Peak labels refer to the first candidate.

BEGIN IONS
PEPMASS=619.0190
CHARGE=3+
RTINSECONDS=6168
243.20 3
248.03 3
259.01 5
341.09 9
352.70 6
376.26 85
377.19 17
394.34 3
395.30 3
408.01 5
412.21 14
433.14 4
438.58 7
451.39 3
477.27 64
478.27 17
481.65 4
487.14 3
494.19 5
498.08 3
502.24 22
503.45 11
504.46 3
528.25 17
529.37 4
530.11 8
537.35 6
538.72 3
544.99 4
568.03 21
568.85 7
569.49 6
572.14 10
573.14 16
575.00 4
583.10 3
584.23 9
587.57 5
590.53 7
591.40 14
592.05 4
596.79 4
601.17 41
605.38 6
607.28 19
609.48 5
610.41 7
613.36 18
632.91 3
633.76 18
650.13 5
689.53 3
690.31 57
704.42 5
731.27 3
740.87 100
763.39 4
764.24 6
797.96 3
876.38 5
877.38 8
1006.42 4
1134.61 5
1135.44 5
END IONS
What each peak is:
mz,ion
376.26,y1
377.19,y1 M+1
477.27,y2
478.27,y2 M+1
568.03,b7²⁺
590.53,y3
613.36,parent-H2O³⁺
633.76,b8²⁺
690.31,b9²⁺
704.42,y4-NH3
740.87,b10²⁺
763.39,b4
876.38,b5
1134.61,b7
Proposed peptide: [TMT6plex]-AYWLLEEMLTK[TMT6plex]
How sure: very strong, 99%
Chemical formula: C82[13C]8H141N15[15N]2O22S | Calculated monoisotopic mass: 1854.0367 Da | Precursor error: -0.8 ppm | Intensity explained: 54% | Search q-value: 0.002 | Protein match: BAG family molecular chaperone regulator 4 (BAG4, O95429) | Protein positions: 408-418 | Measured neutral mass: 1854.035 Da

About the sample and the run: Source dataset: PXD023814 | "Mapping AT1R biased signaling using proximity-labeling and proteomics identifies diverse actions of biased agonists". Taxonomy: Homo sapiens. Sample details: material: cells (streptavidin-enriched proximity-labeled proteins); genotype: doxycycline-inducible AT1R-APEX overexpression; extract: biotin-streptavidin enrichment; method: TMT multiplexed labeling, Orbitrap. Digestion was done with trypsin. Frag. method: CID. Expect fragment mass errors of up to 0.5 m/z.